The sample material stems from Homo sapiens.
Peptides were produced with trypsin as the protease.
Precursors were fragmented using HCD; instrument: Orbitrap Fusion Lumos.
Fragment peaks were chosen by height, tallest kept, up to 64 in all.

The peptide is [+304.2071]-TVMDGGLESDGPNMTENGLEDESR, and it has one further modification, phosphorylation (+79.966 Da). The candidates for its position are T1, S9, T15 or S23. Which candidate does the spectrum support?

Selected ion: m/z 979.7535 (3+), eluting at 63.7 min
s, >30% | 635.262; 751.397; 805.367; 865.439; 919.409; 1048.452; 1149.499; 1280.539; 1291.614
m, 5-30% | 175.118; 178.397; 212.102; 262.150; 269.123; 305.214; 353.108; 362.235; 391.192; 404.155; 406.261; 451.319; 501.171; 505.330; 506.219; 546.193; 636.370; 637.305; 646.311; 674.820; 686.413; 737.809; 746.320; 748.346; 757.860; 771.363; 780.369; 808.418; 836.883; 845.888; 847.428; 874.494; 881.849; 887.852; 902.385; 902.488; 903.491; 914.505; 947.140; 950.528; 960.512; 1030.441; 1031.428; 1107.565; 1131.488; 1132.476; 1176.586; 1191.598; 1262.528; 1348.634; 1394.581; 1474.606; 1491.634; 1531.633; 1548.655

The modified residue is S9: [+304.2071]-TVMDGGLES[+79.9663]DGPNMTENGLEDESR. Checked against y10 at 1149.499, y11 at 1280.539 and y13 at 1491.634: S9 fits, no fit for T15. When tested against b4 at 751.397, b6 at 865.439 and b8 at 1107.565, the placement at S9 holds and the placement at T1 does not. Compatible with y8 at 919.409, y9 at 1048.452 and y10 at 1149.499: S9. Not compatible: S23.

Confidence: secure, 99%
Peak identities: 175.118 = y1 | 212.102 = int(PN) | 262.150 = y2 | 269.123 = int(GPN) | 305.214 = cleaved tag | 391.192 = y3 | 406.261 = b1 | 505.330 = b2 | 506.219 = y4 | 635.262 = y5 | 636.370 = b3 | 737.809 = y13-17^2 | 746.320 = y13^2 | 748.346 = y6 | 751.397 = b4 | 805.367 = y7 | 808.418 = b5 | 847.428 = b6-18 | 865.439 = b6 | 902.385 = y8-17 | 919.409 = y8 | 960.512 = b7-18 | 1030.441 = y9-18 | 1031.428 = y9-17 | 1048.452 = y9 | 1107.565 = b8 | 1131.488 = y10-18 | 1132.476 = y10-17 | 1149.499 = y10 | 1176.586 = b9-98 | 1262.528 = y11-18 | 1280.539 = y11 | 1291.614 = b10-98 | 1348.634 = b11-98 | 1394.581 = y12 | 1474.606 = y13-17 | 1491.634 = y13 | 1531.633 = y14-17 | 1548.655 = y14